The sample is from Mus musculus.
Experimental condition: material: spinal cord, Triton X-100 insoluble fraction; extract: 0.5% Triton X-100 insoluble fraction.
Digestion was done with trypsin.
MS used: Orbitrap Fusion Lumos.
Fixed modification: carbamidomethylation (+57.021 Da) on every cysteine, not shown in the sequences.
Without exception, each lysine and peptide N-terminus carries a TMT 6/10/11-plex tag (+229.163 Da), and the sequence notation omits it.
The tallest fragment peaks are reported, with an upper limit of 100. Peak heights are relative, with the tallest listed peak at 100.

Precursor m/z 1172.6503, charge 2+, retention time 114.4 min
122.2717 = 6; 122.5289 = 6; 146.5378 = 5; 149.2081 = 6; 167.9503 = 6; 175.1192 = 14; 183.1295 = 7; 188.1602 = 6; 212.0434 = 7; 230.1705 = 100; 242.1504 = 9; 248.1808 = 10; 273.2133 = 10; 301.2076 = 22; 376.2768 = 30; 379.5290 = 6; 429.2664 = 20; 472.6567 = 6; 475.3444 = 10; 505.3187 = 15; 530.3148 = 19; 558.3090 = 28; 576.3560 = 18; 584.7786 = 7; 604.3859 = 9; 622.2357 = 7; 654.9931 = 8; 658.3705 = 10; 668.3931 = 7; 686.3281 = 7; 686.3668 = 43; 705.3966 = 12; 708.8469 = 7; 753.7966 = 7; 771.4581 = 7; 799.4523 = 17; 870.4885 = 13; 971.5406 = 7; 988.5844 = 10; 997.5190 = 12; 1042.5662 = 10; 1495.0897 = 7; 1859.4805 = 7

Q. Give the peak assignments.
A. 230.1705 -> whole tag; 686.3668 -> b4; 376.2768 -> y1; 558.3090 -> b3; 301.2076 -> b1; 429.2664 -> b2; 530.3148 -> a3; 576.3560 -> y3; 799.4523 -> b5; 505.3187 -> y2; 870.4885 -> b6; 705.3966 -> y4; 1042.5662 -> b8; 658.3705 -> a4; 273.2133 -> a1; 242.1504 -> int QL; 771.4581 -> a5; 971.5406 -> b7

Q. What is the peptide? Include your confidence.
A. AQEQLATALQNLEEAEK
Certainty: 0.99
Alternative assignments: none

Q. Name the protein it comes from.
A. Tropomyosin alpha-4 chain (Tpm4, Q6IRU2), residues 66 to 82.

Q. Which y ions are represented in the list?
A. y1, y2, y3 and y4.

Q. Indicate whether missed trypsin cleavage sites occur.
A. Zero missed sites.

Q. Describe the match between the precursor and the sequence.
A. From the calculated m/z, 1172.6417, an error of +7.4 ppm follows.